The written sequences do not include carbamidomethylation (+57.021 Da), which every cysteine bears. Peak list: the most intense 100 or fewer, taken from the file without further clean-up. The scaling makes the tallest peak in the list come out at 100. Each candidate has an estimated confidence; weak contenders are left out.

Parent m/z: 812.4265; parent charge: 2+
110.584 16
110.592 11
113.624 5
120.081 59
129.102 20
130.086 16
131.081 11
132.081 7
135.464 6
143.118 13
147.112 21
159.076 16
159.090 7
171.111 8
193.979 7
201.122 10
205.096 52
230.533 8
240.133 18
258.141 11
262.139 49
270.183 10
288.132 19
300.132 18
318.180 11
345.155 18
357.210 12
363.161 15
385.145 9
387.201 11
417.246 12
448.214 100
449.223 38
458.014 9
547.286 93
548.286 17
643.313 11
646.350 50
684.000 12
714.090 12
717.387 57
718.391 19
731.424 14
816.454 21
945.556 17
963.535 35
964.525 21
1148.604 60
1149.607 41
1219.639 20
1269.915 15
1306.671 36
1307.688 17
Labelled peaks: Imm-F 120.081; y1-H2O 129.102; y1-NH3 130.086; internal-SA-CO 131.081; internal-GI-CO 143.118; y1 147.112; internal-SA 159.076; Imm-W 159.090; internal-GI 171.111; internal-IS 201.122; b2 205.096; y2 262.139; b3 318.180; b4-H2O 387.201; internal-FVAV 417.246; y3 448.214; y4 547.286; y4 isotope 548.286; b7-H2O 643.313; y5 646.350; y6 717.387; y6 isotope 718.391; y7 816.454; y8 963.535; y10 1148.604; y10 isotope 1149.607; y11 1219.639; y12 1306.671
Peptide matches:
1. FGISAGQFVAVVWDK, 99%
Formula: C78H114N18O20 | Error: -4.5 ppm | Cleavages seen: 12 of 14 | From protein: Anamorsin (CIAPIN1, Q6FI81) | Residues: 4-18 | Protein's organism: Homo sapiens | Neutral mass: 1622.838 Da | Order not fixed by the main ion series: F1-G2, G6-Q7

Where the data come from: Derived from Homo sapiens. Fragmentation: HCD.